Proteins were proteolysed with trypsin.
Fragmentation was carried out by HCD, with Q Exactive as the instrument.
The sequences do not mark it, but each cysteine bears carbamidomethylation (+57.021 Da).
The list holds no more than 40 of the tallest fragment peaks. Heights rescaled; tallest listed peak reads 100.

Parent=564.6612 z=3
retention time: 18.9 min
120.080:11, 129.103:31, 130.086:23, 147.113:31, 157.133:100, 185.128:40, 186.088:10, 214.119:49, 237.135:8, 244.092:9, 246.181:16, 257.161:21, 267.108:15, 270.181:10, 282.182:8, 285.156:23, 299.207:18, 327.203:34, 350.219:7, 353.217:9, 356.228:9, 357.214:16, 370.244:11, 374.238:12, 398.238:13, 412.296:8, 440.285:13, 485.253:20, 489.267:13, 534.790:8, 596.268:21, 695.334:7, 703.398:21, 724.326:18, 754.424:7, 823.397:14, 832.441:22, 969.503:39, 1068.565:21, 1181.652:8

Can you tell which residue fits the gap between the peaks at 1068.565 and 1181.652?
The distance between the peaks is 113.087, which fits the residue mass of leucine or isoleucine (L/I), 113.084.

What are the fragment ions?
147.113 is y1 +K; 246.181 is y2 +V; 374.238 is y3 +Q; 489.267 is y4 +D; 703.398 is y6 +TL; 832.441 is y7 +E; 969.503 is y8 +H; 485.253 is y8²⁺; 1068.565 is y9 +V; 534.790 is y9²⁺; 1181.652 is y10 +L; 754.424 is y14²⁺; 185.128 is b2 +LA; 398.238 is b5 +GGV; 129.103 is y1-H2O; 130.086 is y1-NH3; 356.228 is y3-H2O; 357.214 is y3-NH3; 157.133 is a2; 370.244 is a5; 186.088 is int(AGG); 214.119 is int(GGV); 237.135 is int(VH); 244.092 is int(DQ); 267.108 is int(HE); 270.181 is int(GVL); 285.156 is int(AGGV); 327.203 is int(GGVL); 350.219 is int(LVH)

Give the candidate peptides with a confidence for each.
1) LAGGVLLVHETLDQVK 0.99

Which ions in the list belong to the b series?
b2 and b5.

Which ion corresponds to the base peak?
m/z 157.133, ion a2, the first 2 residues (LA), charge 1+, minus CO.

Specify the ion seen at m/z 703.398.
The annotation at m/z 703.398 is y6, which stands for the last 6 residues (TLDQVK), charge 1+.

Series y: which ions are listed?
y1, y2, y3, y4, y6, y7, y8, y9, y10 and y14.